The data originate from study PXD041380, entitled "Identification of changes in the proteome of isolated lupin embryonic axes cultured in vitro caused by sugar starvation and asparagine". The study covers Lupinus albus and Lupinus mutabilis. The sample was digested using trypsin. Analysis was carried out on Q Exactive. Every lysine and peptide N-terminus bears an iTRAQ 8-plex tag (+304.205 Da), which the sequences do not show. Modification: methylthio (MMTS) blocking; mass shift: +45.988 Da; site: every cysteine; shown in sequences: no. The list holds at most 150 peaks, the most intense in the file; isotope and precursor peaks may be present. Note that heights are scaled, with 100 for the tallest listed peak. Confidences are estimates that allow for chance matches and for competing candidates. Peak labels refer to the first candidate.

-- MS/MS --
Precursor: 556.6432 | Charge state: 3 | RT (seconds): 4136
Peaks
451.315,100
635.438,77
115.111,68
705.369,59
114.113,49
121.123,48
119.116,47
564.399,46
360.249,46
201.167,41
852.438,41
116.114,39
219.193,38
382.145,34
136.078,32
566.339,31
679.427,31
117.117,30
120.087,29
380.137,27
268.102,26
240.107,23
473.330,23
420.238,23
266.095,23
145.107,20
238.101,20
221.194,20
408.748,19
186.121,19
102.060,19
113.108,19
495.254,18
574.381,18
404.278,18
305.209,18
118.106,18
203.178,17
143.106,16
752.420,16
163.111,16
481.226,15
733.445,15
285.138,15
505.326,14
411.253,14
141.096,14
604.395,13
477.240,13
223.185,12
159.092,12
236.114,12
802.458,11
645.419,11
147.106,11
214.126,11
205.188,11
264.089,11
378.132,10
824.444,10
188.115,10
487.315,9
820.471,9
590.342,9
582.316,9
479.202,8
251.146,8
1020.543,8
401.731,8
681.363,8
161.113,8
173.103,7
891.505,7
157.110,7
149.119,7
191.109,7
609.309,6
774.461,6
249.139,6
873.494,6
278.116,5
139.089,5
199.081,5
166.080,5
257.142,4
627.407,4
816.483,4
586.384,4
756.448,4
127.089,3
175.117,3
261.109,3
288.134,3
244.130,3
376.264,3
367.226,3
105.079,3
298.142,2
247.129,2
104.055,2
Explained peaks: y1 +K = 451.315 | y2 +D = 566.339 | y3 +L = 679.427 | y4 +H = 816.483 | y4^2+ = 408.748 | b1 +D = 420.238 | b3 +GI = 590.342 | b4 +D = 705.369 | b5 +F = 852.438 | b6^2+ +H = 495.254 | b8^2+ +LD = 609.309 | a5 = 824.444 | whole tag = 305.209 | reporter ion = 113.108 | reporter ion = 114.113 | reporter ion = 115.111 | reporter ion = 116.114 | reporter ion = 117.117 | reporter ion = 118.106 | reporter ion = 119.116 | reporter ion = 121.123
Top hit: DGIDFHLDK (0.99)
PTMs: only the fixed ones
Chemical formula: C61[13C]14H118N18[15N]2O22
Monoisotopic mass: 1666.9140 Da
Mass error: -3.7 ppm
Bonds covered: 7 of 8
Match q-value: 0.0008
Residues whose order the peaks leave open: G2-I3